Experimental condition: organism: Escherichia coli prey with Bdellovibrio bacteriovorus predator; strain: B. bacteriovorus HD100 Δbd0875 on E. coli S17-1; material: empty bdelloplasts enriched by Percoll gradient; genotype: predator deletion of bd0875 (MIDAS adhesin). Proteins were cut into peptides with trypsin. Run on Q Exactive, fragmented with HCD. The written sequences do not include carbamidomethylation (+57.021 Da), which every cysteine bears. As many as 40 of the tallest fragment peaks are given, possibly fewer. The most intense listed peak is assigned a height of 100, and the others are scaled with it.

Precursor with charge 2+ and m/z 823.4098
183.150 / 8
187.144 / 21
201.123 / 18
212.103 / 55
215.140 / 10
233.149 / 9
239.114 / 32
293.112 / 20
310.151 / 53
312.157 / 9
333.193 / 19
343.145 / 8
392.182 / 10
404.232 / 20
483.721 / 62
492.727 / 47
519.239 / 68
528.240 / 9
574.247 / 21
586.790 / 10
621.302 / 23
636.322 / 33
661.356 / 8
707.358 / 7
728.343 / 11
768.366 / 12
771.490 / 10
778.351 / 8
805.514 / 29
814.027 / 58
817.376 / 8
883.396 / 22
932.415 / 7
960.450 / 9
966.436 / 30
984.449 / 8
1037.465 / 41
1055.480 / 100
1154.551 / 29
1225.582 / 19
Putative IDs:
  THAPVDFDTAVASTIT, 99%
Modifications: none; Elemental formula: C72H112N18O26; Calculated mass: 1644.7995 Da; Precursor error: +3.4 ppm; Matched intensity: 59%; Backbone bonds with an ion: 10 of 15; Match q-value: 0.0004; Precursor neutral mass: 1644.805 Da; Peptide ends: one end was not made by the enzyme
Labelled peaks: 1055.48 -> b10, 519.24 -> b10-H2O++, 483.72 -> b9-H2O++, 310.15 -> b3, 492.73 -> b9++, 1037.47 -> b10-H2O, 239.11 -> b2, 966.44 -> b9-H2O, 1154.55 -> b11, 621.30 -> b6, 883.40 -> b8, 1225.58 -> b12, 768.37 -> b7, 215.14 -> y2-H2O, 528.24 -> b10++, 233.15 -> y2, 312.16 -> int. PVD, 984.45 -> b9